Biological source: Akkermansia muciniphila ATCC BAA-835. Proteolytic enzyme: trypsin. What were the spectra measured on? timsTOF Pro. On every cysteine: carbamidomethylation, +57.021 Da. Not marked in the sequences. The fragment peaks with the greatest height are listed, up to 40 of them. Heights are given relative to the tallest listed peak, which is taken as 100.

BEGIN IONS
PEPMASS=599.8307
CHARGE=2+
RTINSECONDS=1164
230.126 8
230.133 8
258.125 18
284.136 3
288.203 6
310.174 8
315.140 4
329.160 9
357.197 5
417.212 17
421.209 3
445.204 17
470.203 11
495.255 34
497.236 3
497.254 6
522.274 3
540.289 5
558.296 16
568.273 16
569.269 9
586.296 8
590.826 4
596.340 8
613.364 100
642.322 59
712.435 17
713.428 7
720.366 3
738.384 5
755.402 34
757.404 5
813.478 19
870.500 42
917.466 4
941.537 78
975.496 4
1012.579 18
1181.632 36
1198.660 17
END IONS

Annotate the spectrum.
y2 (288.203); y5 (613.364); y6 (712.435); y7 (813.478); y8 (870.500); y9 (941.537); y10 (1012.579); b2 (258.125); b3 (329.160); b6 (586.296); y5-NH3 (596.340); a2 (230.126); precursor-H2O(2+) (590.826); precursor (1198.660)

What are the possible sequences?
  WAAGTVPVEIR 99%